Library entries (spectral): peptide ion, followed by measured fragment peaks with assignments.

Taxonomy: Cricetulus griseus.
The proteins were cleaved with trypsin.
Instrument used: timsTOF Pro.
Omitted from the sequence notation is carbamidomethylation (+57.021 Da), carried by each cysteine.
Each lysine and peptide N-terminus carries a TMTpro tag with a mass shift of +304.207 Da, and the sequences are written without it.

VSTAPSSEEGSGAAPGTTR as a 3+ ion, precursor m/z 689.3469
1027.516|202,
1003.480|126 y(11)+,
874.437|425 y(10)+,
847.484|105 b(6)+,
829.470|62 b(6)-H2O+,
817.414|208 y(9)+,
730.382|271 y(8)+,
673.376|236,
663.396|999 b(4)+,
645.386|130 b(4)-H2O+,
635.404|106 a(4)+,
602.324|227 y(6)+,
592.361|539 b(3)+,
574.353|140 b(3)-H2O+,
531.288|429 y(5)+,
404.287|114,
367.138|155,
337.146|136,
317.180|187,
315.182|140,
313.167|131,
289.118|156,
287.146|105,
285.164|63,
277.162|73,
265.285|495,
263.278|381,
259.261|405,
257.256|643,
253.236|668,
231.098|83,
229.168|62,
189.086|86 int(ST),
185.095|75,
175.118|153 y(1)+,
171.081|112,
167.084|195,
155.083|393 int(PG),
153.069|89,
141.100|166
Chance of being right: 0.99